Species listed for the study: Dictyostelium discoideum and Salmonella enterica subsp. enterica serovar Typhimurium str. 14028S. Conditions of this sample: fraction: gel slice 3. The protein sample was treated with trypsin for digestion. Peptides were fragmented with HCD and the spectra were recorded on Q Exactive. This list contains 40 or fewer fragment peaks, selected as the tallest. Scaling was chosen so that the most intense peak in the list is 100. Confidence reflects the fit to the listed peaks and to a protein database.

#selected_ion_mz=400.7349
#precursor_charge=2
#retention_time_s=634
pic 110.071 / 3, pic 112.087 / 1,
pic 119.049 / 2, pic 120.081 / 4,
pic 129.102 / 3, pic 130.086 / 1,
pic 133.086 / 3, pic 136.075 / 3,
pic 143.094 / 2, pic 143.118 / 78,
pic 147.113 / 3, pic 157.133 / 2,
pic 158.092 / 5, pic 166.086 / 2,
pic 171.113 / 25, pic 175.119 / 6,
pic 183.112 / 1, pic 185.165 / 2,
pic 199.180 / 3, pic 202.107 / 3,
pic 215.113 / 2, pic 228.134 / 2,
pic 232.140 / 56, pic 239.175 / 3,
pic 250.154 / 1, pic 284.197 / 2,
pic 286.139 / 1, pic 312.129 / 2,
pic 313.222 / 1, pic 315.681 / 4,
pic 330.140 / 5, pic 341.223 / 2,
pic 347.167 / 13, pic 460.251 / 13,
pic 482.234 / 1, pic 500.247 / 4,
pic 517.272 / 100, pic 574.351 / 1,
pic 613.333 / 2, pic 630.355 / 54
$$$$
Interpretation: GIIGIDGR
Est. probability: 0.99
Modifications: none
Molecular formula: C34H61N11O11
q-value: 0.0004
Protein match: Clustered mitochondria protein homolog (clua, O15818)
Residues: 625-632
Taxon: Dictyostelium discoideum
Observed mass: 799.455 Da
Stretches of unproven order: G1-I2
Ions assigned: Imm-R-NH3 112.087, a2 143.118, y1-NH3 158.092, b2 171.113, y1 175.119, y2-NH3 215.113, y2 232.140, b3 284.197, internal GID 286.139, y6^2 315.681, y3-NH3 330.140, y3 347.167, y4 460.251, y5-NH3 500.247, y5 517.272, y6-NH3 613.333, y6 630.355